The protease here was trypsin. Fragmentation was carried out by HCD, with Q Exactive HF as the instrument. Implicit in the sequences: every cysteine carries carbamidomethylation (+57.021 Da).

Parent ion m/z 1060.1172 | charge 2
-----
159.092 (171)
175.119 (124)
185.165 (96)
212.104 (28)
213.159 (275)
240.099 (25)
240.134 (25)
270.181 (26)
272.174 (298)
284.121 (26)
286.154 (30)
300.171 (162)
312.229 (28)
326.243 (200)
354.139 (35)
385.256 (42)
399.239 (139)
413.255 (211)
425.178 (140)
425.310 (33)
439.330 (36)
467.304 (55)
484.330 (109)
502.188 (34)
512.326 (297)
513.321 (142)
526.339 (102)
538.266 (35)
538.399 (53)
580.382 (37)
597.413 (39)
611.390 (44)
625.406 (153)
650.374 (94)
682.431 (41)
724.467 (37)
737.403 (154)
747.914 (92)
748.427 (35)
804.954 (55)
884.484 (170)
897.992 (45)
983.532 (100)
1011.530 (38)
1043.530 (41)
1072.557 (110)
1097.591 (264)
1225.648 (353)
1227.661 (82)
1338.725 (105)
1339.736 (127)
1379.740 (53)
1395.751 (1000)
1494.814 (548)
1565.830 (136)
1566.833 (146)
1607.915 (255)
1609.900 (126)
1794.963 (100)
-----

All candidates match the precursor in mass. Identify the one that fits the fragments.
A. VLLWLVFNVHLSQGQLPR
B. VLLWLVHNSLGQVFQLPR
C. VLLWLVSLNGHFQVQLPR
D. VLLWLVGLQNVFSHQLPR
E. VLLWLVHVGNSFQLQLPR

D, namely VLLWLVGLQNVFSHQLPR. Matching the b and y ions to the spectrum gives 13 for A, 13 for B, 13 for C, 20 for D and 13 for E.

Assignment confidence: near certain, 99%
Ions assigned:
1395.751	y_12
1494.814	y_13
1225.648	y_10
272.174	y_2
512.326	b_4
213.159	b_2
1097.591	y_9
1607.915	y_14
413.255	int LLW
326.243	b_3
159.092	immonium W
884.484	y_7
300.171	int LW
737.403	y_6
625.406	b_5
513.321	y_4
399.239	int WLV
1339.736	y_11 13C
175.119	y_1
484.330	a_4
1338.725	y_11
526.339	int LLWL
983.532	y_8
185.165	a_2
650.374	y_5
747.914	y_13^2+
385.256	y_3
597.413	a_5
724.467	b_6
270.181	int LVG